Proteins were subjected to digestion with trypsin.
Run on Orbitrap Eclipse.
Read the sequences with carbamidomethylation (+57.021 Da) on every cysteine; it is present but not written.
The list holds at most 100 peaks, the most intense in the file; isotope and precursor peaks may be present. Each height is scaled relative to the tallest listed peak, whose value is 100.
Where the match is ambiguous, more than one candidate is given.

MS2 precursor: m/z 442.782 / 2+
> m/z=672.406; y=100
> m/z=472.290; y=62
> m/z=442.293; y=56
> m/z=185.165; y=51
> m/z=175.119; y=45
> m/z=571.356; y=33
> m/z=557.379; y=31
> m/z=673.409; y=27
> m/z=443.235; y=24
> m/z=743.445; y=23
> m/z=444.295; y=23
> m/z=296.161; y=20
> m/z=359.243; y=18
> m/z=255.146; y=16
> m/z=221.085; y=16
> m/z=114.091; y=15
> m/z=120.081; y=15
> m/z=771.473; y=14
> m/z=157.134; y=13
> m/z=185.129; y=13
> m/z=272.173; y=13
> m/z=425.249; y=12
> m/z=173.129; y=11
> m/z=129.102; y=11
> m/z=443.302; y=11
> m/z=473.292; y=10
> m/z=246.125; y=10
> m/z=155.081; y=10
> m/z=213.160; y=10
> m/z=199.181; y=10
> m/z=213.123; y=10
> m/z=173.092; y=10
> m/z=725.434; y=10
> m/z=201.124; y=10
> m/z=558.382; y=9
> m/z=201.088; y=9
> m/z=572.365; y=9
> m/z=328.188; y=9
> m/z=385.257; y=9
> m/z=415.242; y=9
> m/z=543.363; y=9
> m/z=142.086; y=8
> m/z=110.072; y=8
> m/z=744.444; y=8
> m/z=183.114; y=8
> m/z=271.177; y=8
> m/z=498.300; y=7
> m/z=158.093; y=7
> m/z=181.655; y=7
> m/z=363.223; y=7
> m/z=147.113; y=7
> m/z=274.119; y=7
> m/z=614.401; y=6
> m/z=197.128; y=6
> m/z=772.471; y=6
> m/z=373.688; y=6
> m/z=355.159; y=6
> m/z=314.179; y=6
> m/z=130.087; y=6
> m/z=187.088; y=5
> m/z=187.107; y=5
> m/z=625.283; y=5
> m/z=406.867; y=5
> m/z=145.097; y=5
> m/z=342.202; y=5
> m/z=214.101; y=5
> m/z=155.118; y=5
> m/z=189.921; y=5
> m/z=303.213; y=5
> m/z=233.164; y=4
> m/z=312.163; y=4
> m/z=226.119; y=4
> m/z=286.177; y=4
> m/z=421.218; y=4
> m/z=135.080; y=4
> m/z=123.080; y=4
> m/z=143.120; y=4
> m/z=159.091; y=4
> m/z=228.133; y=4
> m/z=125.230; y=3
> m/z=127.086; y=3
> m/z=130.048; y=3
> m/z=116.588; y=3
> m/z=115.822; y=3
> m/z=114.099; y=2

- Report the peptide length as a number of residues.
  The peptide has 8 residues.

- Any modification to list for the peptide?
  No, none to report.

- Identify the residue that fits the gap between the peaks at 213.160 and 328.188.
  The separation is 115.028, consistent with aspartate (D) at residue mass 115.027.

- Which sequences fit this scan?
  LVDLGVIR (confident)

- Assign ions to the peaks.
  y1-NH3 158.093 | y1 175.119 | a2 185.165 | b2 213.160 | y2-NH3 271.177 | b3 328.188 | b5 498.300 | y5 557.379 | y5 13C 558.382 | y6 672.406 | y6 13C 673.409 | y7 771.473 | y7 13C 772.471

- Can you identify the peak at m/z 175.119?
  The identity of the m/z 175.119 peak is y1: the last residue (R), charge 1+.